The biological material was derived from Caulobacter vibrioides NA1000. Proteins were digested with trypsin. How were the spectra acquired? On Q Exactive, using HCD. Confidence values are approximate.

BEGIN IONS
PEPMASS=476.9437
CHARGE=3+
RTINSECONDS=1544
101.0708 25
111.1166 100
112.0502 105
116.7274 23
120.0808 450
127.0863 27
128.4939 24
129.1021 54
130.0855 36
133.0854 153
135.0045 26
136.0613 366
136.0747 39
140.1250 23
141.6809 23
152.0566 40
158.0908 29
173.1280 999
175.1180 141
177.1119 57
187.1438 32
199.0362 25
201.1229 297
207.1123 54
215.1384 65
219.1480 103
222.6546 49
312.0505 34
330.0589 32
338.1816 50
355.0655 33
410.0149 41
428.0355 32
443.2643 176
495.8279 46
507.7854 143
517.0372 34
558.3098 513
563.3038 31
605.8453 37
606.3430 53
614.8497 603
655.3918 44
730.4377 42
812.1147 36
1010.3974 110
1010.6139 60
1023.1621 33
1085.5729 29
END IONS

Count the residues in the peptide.
13 residues long.

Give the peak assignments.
{"y1 +R": 175.1180, "y3 2+ +RL": 222.6546, "y8 2+": 443.2643, "y9 2+ +E": 507.7854, "y10 2+ +T": 558.3098, "y11 2+ +L": 614.8497, "b2 +SL": 201.1229, "y1-NH3": 158.0908, "y5-NH3": 655.3918, "y11-H2O 2+": 605.8453, "y11-NH3 2+": 606.3430, "a2": 173.1280, "internal LT-CO": 187.1438, "internal LT": 215.1384}

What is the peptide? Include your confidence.
SLLTEGGVLDRLR
Probability correct: 99%
Competing matches: -

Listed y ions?
y1, y3, y8, y9, y10 and y11.

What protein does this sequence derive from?
GumN superfamily protein (CCNA_00732, A0A0H3C4G8), residues 328 to 340.

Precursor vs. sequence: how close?
Error in ppm: -0.2 (calculated m/z 476.9438).

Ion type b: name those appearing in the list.
b2.